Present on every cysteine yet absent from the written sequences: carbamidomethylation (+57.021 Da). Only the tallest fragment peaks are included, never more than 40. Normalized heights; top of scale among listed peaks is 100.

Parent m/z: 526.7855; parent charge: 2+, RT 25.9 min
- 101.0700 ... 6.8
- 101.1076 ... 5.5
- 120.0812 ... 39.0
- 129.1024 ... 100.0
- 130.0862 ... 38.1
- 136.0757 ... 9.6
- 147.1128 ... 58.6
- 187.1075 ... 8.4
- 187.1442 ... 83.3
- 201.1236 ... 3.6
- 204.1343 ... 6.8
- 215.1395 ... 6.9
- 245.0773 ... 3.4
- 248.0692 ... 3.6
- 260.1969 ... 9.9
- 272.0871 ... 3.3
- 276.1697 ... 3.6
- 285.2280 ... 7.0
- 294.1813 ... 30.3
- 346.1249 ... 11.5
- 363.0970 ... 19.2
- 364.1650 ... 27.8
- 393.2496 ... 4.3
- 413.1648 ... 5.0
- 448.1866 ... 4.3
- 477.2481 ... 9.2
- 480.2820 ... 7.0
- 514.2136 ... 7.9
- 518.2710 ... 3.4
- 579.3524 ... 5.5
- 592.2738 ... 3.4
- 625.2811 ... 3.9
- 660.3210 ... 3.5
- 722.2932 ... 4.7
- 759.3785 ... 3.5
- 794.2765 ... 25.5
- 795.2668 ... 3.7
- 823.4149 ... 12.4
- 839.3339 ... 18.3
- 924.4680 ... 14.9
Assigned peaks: 147.1128: y1 +K, 294.1813: y2 +F, 393.2496: y3 +V, 480.2820: y4 +S, 579.3524: y5 +V, 823.4149: y7 +ED, 924.4680: y8 +T, 660.3210: b6, 129.1024: y1-H2O, 130.0862: y1-NH3, 276.1697: y2-H2O, 101.1076: a1, 518.2710: precursor-NH3^2, 346.1249: internal TED, 120.0812: imm. F
Ranking:
#1 KTEDVSVFK [near certain]
Formula: C47H77N11O16
Error: +1.4 ppm
Bond coverage: 7 of 8

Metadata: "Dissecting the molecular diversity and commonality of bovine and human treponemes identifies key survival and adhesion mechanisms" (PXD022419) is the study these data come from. Recorded for this sample: organism: Treponema pedis; material: cell pellet. Digestion protease: trypsin. Analysis was carried out on Q Exactive.